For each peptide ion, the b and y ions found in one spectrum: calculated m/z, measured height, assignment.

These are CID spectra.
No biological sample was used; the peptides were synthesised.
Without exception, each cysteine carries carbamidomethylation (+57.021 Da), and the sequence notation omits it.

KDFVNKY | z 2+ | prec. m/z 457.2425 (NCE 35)
182.081	380	y1
244.129	190	b2
310.176	160	y2
366.706	170	b6^2+
391.198	120	b3
393.195	20	y6^2+
424.219	210	y3
490.266	270	b4
523.287	120	y4
604.309	170	b5
670.356	529	y5
732.404	729	b6
785.383	999	y6

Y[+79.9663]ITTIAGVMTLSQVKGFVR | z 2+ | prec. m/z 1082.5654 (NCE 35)
357.121	50	b2
421.256	20	y3
458.169	40	b3
478.277	160	y4
559.216	20	b4
567.835	40	y10^2+
606.372	90	y5
633.355	10	y11^2+
672.300	20	b5
705.441	100	y6
711.400	40	y13^2+
743.338	40	b6
746.919	140	y14^2+
800.359	30	b7
803.461	80	y15^2+
833.499	70	y7
853.985	130	y16^2+
872.441	20	b16^2+
899.427	80	b8
904.509	200	y17^2+
920.531	250	y8
945.975	20	b17^2+
961.051	10	y18^2+
995.510	20	b18^2+
1030.468	50	b9
1033.615	999	y9
1131.516	20	b10
1134.663	230	y10
1244.600	20	b11
1265.703	490	y11
1364.772	50	y12
1421.793	310	y13
1492.830	410	y14
1558.759	30	b14
1605.915	20	y15
1706.962	20	y16
1743.875	10	b16
1890.943	20	b17
1990.012	50	b18

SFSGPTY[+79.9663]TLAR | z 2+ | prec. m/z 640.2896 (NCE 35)
235.108	70	b2
246.156	40	y2
322.140	60	b3
359.240	20	y3
379.161	20	b4
451.213	300	y7^2+
460.288	90	y4
479.723	170	y8^2+
523.239	999	y9^2+
577.262	10	b6
596.774	40	y10^2+
703.317	60	y5
804.365	40	y6
820.291	30	b7
901.418	290	y7
958.439	270	y8
1034.423	20	b9
1045.471	190	y9
1105.460	20	b10

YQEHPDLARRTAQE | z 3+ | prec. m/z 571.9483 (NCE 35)
292.129	80	b2
421.172	20	b3
472.767	360	y8^2+
530.281	30	y9^2+
558.231	30	b4
578.807	100	y10^2+
647.337	380	y11^2+
711.858	999	y12^2+
770.310	70	b6
775.887	100	y13^2+
944.527	10	y8

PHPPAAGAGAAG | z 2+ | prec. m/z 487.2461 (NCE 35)
147.076	40	y2
218.114	10	y3
235.119	200	b2
275.135	20	y4
346.172	20	y5
350.182	30	b8^2+
378.693	220	b9^2+
403.194	80	y6
414.212	729	b10^2+
429.224	30	b4
438.720	20	y11^2+
449.730	999	b11^2+
474.231	50	y7
500.262	80	b5
571.299	130	b6
628.320	40	b7
642.321	20	y9
699.357	140	b8
739.373	280	y10
756.379	140	b9
827.416	440	b10

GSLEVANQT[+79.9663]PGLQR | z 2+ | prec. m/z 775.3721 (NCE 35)
258.145	40	b3
303.178	100	y2
387.187	40	b4
416.262	50	y3
440.208	70	y7^2+
473.283	50	y4
486.256	100	b5
497.229	50	y8^2+
557.293	170	b6
570.336	999	y5
582.282	90	y10^2+
646.803	100	y11^2+
671.336	110	b7
703.345	110	y12^2+
746.861	100	y13^2+
751.350	370	y6
799.394	130	b8
879.408	70	y7
980.408	110	b9
993.451	270	y8
1064.488	430	y9
1134.483	20	b11
1163.557	160	y10
1247.567	50	b12
1375.625	60	b13

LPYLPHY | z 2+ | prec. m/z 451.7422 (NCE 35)
182.081	10	y1
211.144	70	b2
319.140	20	y2
346.674	30	y5^2+
361.205	100	b6^2+
374.207	40	b3
395.200	999	y6^2+
416.193	100	y3
487.292	20	b4
529.277	40	y4
692.340	240	y5
721.403	30	b6
789.393	80	y6

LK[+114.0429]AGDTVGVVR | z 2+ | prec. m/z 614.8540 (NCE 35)
274.187	30	y2
356.229	120	b2
427.266	100	b3
428.730	20	b8^2+
430.277	70	y4
437.243	20	y9^2+
484.288	10	b4
529.346	30	y5
558.312	480	y10^2+
599.315	40	b5
630.393	90	y6
700.362	90	b6
745.420	20	y7
799.431	40	b7
802.442	200	y8
856.452	20	b8
873.479	999	y9
955.521	50	b9
1054.589	30	b10

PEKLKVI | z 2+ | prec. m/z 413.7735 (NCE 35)
132.102	60	y1
227.103	190	b2
231.170	120	y2
298.692	100	b5^2+
300.726	40	y5^2+
348.226	999	b6^2+
355.198	90	b3
359.265	50	y3
365.247	30	y6^2+
468.282	120	b4
472.349	100	y4
596.377	160	b5
600.444	390	y5
695.445	140	b6
729.487	100	y6

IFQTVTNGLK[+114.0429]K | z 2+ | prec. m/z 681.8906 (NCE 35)
261.160	90	b2
389.251	260	y2
437.261	20	y7^2+
490.266	130	b4
502.335	100	y3
551.814	250	y9^2+
559.356	210	y4
589.334	220	b5
608.838	50	b10^2+
625.349	500	y10^2+
673.399	639	y5
690.382	20	b6
774.447	999	y6
804.425	40	b7
861.446	60	b8
873.515	250	y7
974.563	440	y8
1102.621	170	y9
1216.668	110	b10

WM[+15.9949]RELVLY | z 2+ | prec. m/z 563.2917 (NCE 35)
182.081	200	y1
295.165	460	y2
310.136	10	b4^2+
334.122	30	b2
366.679	30	b5^2+
394.234	40	y3
416.213	180	b6^2+
472.755	999	b7^2+
490.223	80	b3
507.318	50	y4
619.266	40	b4
732.350	180	b5
792.461	70	y6
831.418	939	b6
939.497	10	y7
944.502	470	b7

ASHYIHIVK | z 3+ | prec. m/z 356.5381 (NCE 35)
147.113	205	y1
159.076	154	b2
246.181	115	y2
248.666	128	y4^2+
296.135	64	b3
305.208	90	y5^2+
359.265	38	y3
386.739	359	y6^2+
411.716	231	b7^2+
455.269	999	y7^2+
459.199	38	b4
461.251	346	b8^2+
496.324	141	y4
498.785	359	y8^2+
572.283	38	b5
609.408	64	y5
709.342	51	b6
772.472	51	y6

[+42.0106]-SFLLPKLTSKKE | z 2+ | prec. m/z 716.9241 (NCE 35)
276.155	80	y2
277.118	140	b2
390.202	440	b3
404.250	20	y3
417.258	20	y7^2+
465.785	50	y8^2+
491.282	30	y4
503.286	70	b4
522.327	60	y9^2+
579.350	70	b10^2+
592.330	40	y5
643.398	529	b11^2+
652.403	120	y11^2+
705.414	40	y6
833.509	20	y7
841.518	50	b7
930.562	999	y8
942.566	20	b8
1029.598	10	b9
1043.646	150	y9
1156.730	20	y10
1157.693	210	b10